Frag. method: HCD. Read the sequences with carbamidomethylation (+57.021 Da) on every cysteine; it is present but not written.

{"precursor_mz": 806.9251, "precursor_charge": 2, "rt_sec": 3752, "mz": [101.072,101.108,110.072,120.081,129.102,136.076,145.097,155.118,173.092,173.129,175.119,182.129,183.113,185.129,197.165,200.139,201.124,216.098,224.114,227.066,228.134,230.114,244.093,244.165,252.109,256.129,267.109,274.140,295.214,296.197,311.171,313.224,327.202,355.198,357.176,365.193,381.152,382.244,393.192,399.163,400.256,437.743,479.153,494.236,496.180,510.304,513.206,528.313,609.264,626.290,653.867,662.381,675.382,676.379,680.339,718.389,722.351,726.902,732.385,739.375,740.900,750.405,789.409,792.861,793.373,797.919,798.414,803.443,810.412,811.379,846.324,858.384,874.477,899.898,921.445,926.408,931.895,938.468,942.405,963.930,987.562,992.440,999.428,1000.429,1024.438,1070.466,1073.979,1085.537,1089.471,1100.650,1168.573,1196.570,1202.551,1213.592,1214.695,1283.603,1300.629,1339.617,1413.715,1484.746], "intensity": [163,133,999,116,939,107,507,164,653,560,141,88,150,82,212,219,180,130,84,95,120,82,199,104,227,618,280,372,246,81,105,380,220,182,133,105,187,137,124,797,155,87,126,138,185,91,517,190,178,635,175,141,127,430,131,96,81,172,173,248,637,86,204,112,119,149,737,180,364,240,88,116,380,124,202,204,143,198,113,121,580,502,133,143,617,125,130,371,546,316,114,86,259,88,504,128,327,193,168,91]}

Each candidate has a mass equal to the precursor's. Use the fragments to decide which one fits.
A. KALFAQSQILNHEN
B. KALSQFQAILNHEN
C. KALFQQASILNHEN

B
b and y ion matches: 16 for A, 24 for B and 16 for C.

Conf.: secure, 99%
Matched peaks: 101.072: Q immonium, 101.108: a1, 110.072: H immonium, 120.081: F immonium, 173.129: int(LS-CO), 182.129: b2-H2O, 183.113: b2-NH3, 185.129: int(AL), 200.139: b2, 201.124: int(LS), 216.098: int(SQ), 224.114: int(NH-CO), 228.134: int(LN), 244.093: y2-H2O, 252.109: int(NH), 267.109: int(HE), 295.214: b3-H2O, 296.197: b3-NH3, 313.224: b3, 365.193: int(LNH), 381.152: y3-H2O, 382.244: b4-H2O, 399.163: y3, 400.256: b4, 437.743: b8²⁺, 494.236: int(LNHE), 496.180: y4-NH3, 510.304: b5-H2O, 513.206: y4, 528.313: b5, 609.264: y5-NH3, 626.290: y5, 675.382: b6, 676.379: b12²⁺, 722.351: y6-NH3, 732.385: b13-NH3²⁺, 739.375: y6, 740.900: b13²⁺, 797.919: p-H2O²⁺, 798.414: p-NH3²⁺, 803.443: b7, 810.412: y7, 874.477: b8, 921.445: y8-NH3, 938.468: y8, 987.562: b9, 1085.537: y9, 1100.650: b10, 1196.570: y10-NH3, 1213.592: y10, 1214.695: b11, 1283.603: y11-NH3, 1300.629: y11, 1413.715: y12, 1484.746: y13